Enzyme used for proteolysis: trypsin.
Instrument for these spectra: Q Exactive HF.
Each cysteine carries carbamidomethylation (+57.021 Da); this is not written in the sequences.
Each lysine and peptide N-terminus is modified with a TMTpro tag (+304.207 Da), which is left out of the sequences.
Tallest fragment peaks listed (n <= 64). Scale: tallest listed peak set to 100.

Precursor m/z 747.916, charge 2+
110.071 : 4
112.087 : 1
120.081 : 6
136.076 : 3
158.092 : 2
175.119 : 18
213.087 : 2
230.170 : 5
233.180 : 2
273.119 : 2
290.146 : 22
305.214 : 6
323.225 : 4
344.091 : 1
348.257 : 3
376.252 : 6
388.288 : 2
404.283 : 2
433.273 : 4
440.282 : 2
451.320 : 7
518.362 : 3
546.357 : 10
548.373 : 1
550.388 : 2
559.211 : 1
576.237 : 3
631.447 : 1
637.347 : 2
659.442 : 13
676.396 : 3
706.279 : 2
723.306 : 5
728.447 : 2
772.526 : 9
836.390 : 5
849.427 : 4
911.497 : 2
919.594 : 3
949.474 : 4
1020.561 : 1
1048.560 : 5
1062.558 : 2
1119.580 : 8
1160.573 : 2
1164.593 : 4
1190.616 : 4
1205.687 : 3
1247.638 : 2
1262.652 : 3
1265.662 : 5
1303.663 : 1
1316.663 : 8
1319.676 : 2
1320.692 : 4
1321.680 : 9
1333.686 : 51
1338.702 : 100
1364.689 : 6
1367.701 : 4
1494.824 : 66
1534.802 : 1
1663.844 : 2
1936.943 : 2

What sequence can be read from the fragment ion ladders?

The precursor has m/z 747.916 and charge 2+, which gives a neutral mass of 1493.817 Da.

y series, C-terminal end first, starting from the mass of water plus a proton (19.018):
y1 175.119: +156.101 = R
y2 290.146: +115.027 = D
y 576.237: +286.091 = residues not identified by this step
y 723.306: +147.069 = F
y 836.390: +113.084 = L/I
y 949.474: +113.084 = L/I
y 1062.558: +113.084 = L/I
y 1119.580: +57.022 = G
End of the y ladder to MH+: 375.24 = A with the terminal +304.21

Stepping through the b ions from the N-terminus, beginning from a proton (1.007):
b1 376.252: +375.245 = A with the terminal +304.21
b2 433.273: +57.021 = G
b3 546.357: +113.084 = L/I
b4 659.442: +113.085 = L/I
b5 772.526: +113.084 = L/I
b6 919.594: +147.068 = F
b 1205.687: +286.093 = residues not identified by this step
From the final b ion to the whole peptide (MH+ minus water): 271.13 = possibly D + R (order not shown)

Together the steps give AGLLLF<286.093>DR, with each open stretch written as its mass. Read L as L or I.

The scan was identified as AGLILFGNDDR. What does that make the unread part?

286.093 Da is GND, whose residues add up to 286.091.
Its calculated mass is 1493.816 Da, and the precursor gives 1493.817.

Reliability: 99%
Interpreted peaks: 112.09 (immonium R-NH3), 120.08 (immonium F), 158.09 (y1-NH3), 175.12 (y1), 273.12 (y2-NH3), 290.15 (y2), 305.21 (whole tag), 348.26 (a1), 376.25 (b1), 433.27 (b2), 518.36 (a3), 546.36 (b3), 559.21 (y5-NH3), 576.24 (y5), 631.45 (a4), 659.44 (b4), 706.28 (y6-NH3), 723.31 (y6), 772.53 (b5), 836.39 (y7), 919.59 (b6), 949.47 (y8), 1062.56 (y9), 1119.58 (y10), 1205.69 (b9), 1494.82 (prec)